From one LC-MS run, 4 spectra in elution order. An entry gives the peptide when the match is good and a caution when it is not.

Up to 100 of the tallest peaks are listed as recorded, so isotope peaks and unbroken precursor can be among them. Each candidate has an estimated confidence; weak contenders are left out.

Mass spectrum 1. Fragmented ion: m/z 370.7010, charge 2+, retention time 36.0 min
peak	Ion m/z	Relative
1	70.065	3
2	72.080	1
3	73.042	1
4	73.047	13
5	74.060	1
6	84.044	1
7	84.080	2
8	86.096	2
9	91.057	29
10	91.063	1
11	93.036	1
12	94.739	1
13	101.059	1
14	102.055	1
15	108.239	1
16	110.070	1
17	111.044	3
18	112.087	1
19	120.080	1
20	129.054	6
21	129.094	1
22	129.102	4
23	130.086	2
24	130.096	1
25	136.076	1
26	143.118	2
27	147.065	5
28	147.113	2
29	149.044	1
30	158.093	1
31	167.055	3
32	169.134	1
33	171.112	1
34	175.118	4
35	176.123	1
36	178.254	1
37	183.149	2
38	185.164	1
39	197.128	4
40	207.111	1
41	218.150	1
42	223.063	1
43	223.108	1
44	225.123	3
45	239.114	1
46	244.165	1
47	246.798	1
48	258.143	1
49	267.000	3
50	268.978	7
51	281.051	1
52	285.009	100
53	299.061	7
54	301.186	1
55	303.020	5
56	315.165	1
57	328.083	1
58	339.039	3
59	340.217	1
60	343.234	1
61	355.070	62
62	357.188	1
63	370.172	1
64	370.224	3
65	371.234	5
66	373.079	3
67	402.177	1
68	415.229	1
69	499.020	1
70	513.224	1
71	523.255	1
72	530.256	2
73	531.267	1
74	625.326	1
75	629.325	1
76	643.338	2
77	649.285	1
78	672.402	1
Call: PIDNGPK [0.85] or another sequence or form [0.15]
Modifications: none | Formula: C32H53N9O11 | Calculated monoisotopic mass: 739.3865 Da | Explained intensity: 7% | Bonds covered: 6 of 6 | Measured neutral mass: 739.387 Da
Annotated peaks:
70.065 immonium P
84.080 immonium K-NH3
86.096 immonium L/I
129.102 y1-H2O+
130.086 y1-NH3+
147.113 y1+
183.149 a2+
244.165 y2+
301.186 y3+
415.229 y4+
513.224 y5-NH3+
530.256 y5+
625.326 y6-H2O+
643.338 y6+

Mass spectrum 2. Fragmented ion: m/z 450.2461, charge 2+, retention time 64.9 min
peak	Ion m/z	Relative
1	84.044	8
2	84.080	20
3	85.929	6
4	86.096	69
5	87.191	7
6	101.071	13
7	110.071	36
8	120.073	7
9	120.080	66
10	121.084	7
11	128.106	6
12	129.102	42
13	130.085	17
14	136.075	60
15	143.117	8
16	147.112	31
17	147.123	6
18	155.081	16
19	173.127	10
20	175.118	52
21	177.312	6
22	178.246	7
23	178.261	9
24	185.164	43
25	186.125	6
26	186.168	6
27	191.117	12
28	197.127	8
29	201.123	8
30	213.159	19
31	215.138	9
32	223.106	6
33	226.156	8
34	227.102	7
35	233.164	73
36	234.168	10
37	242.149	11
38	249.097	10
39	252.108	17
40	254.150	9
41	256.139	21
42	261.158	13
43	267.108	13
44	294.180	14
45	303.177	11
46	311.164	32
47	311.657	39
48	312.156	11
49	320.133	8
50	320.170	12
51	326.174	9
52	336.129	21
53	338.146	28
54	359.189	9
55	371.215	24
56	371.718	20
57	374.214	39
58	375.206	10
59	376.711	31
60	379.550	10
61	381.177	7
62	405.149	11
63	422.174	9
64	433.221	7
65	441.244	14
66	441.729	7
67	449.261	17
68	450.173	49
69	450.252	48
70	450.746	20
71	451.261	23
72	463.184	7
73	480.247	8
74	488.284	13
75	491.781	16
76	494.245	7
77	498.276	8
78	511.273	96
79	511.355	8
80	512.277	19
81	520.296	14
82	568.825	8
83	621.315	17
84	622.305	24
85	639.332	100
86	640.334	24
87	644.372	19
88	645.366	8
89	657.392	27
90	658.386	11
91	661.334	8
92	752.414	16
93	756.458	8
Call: FLQHAQR [0.99]
Modifications: none | Formula: C40H62N14O10 | Calculated monoisotopic mass: 898.4773 Da | Explained intensity: 46% | Bonds covered: 6 of 6 | Measured neutral mass: 898.478 Da
Annotated peaks:
84.044 immonium Q-NH3
86.096 immonium L/I
101.071 immonium Q
110.071 immonium H
120.080 immonium F
121.084 immonium F iso1
175.118 y1+
233.164 a2+
234.168 a2+ iso1
242.149 int(LQ)
256.139 y4++
261.158 b2+
303.177 y2+
311.657 y5-NH3++
312.156 y5-NH3++ iso1
320.170 y5++
374.214 y3+
376.711 y6++
441.244 precursor-H2O++
441.729 precursor-NH3++
494.245 y4-NH3+
511.273 y4+
512.277 y4+ iso1
622.305 y5-NH3+
639.332 y5+
640.334 y5+ iso1
752.414 y6+

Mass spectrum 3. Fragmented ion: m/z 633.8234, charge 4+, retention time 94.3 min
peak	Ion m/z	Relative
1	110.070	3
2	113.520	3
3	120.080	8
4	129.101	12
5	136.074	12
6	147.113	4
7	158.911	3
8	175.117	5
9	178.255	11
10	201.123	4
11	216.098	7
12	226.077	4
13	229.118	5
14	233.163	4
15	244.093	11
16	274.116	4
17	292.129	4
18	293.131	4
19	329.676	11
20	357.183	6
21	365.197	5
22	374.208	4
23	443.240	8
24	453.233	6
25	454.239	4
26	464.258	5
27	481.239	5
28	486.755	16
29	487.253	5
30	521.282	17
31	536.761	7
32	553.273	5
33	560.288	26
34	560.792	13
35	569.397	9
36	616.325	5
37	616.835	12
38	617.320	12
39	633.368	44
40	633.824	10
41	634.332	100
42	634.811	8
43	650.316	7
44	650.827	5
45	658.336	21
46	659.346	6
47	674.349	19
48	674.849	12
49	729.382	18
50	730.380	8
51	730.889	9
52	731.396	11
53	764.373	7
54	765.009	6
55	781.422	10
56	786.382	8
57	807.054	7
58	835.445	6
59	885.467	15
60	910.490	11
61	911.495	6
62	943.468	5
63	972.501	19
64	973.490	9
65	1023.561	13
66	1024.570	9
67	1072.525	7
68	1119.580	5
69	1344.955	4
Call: LKDNHATYQLDLFSGVAHGFAAR selected as M+1 [0.40] or LKDN[+0.9840]HATYQLDLFSGVAHGFAAR [0.30] or LKDNHATYQ[+0.9840]LDLFSGVAHGFAAR [0.20]
Measured neutral mass: 2531.264 Da (M+1 peak)
Annotated peaks (top candidate):
110.070 immonium H
120.080 immonium F
136.074 immonium Y
175.117 y1+
201.123 int(LD-CO)
229.118 int(LD)
292.129 int(YQ)
329.676 y6++
365.197 y7++
443.240 y9++
464.258 y4+
486.755 y10++
487.253 y10++ iso1
521.282 y5+
560.288 y11++
560.792 y11++ iso1
616.835 y12++
650.316 b11++
658.336 y6+
659.346 y6+ iso1
674.349 y13++
674.849 y13++ iso1
729.382 y7+
730.380 y7+ iso1
730.889 y14++
731.396 y14++ iso1
786.382 b22+++
885.467 y9+
943.468 b8+
972.501 y10+
1119.580 y11+

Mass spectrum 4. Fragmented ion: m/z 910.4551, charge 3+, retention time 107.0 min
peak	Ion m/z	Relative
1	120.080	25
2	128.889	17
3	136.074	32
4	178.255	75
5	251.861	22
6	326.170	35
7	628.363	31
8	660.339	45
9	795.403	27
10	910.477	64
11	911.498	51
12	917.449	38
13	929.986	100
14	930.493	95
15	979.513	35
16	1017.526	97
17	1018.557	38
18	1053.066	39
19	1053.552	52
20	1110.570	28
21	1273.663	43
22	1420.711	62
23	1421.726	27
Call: SAGYM[+15.9949]VFVPDILFGDAISSDKPIDR [0.60] or another sequence or form [0.40]
Measured neutral mass: 2728.343 Da
Annotated peaks:
120.080 immonium F
136.074 immonium Y
326.170 int(PDI)
929.986 y17++
930.493 y17++ iso1
979.513 y18++
1053.066 y19++
1273.663 y12+
1420.711 y13+
1421.726 y13+ iso1

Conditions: Experimental condition: organism: Saccharomyces cerevisiae. enzyme=trypsin. Tandem mass spectra were obtained by HCD.